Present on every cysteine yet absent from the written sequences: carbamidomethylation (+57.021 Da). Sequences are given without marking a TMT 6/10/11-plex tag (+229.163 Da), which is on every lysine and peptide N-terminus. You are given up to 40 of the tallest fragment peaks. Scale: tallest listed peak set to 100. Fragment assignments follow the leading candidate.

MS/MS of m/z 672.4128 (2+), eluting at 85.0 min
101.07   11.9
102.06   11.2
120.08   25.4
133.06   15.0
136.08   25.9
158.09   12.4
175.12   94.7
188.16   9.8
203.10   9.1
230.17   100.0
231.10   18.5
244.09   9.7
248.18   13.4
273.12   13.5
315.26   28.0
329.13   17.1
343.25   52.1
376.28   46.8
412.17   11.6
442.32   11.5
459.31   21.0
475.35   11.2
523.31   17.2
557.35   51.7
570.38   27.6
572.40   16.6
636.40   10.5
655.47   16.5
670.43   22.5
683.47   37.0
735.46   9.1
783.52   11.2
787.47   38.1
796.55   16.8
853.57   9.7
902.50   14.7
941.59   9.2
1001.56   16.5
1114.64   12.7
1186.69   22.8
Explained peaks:
mz,ion
175.12,y1+
787.47,y7+
902.50,y8+
1001.56,y9+
343.25,b1+
442.32,b2+
557.35,b3+
670.43,b4+
783.52,b5+
941.59,b7+
158.09,y1-NH3+
273.12,y2-NH3+
315.26,a1+
230.17,tag ion
ID: LVDLLGTLDR
How sure: 99%
Competing matches: none in contention
Error: +6.5 ppm | Intensity explained: 51% | Bond coverage: 7 of 9 | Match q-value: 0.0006 | Source protein: Serine/threonine-protein phosphatase 2A activator (PTPA, A0A669BIS5) | Taxon: Oreochromis niloticus | Precursor neutral mass: 1342.811 Da

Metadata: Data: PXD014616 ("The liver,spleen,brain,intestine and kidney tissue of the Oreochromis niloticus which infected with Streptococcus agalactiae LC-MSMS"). Sample from Oreochromis niloticus niloticus. Tissue lysis in urea/SDS, reduction, alkylation, trypsin digestion, TMT labelling, pooling, high-pH reversed-phase fractionation, then nanoLC C18 with Q Exactive MS/MS (m/z 350-1300). Protease: trypsin. For these measurements the instrument was Q Exactive and fragmentation was done by HCD.